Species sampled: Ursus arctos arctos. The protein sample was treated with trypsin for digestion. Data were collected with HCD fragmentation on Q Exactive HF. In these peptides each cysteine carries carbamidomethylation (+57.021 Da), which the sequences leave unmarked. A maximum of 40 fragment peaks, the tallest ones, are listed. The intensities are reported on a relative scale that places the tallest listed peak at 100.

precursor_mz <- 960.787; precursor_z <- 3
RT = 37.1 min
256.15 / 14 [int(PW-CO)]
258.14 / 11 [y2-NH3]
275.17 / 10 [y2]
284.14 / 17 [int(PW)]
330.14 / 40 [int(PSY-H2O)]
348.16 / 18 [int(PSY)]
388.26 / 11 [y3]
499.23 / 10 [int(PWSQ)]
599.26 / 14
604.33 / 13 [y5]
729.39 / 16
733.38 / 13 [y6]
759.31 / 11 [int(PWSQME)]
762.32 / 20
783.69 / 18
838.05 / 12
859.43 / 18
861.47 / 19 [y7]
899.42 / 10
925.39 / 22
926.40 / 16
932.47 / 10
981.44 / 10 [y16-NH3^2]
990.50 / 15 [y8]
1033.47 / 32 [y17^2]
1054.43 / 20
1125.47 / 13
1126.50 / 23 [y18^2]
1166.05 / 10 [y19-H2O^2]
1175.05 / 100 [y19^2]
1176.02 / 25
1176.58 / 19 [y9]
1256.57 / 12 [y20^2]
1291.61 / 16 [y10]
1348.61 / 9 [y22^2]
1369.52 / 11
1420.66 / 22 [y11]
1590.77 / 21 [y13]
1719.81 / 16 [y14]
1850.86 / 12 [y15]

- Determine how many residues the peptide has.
  Peptide length = 24 residues.

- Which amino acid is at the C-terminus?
  Lysine, written K.

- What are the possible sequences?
  AIPSYPWSQMEGIEDWEKESELQK
Estimated confidence: 99%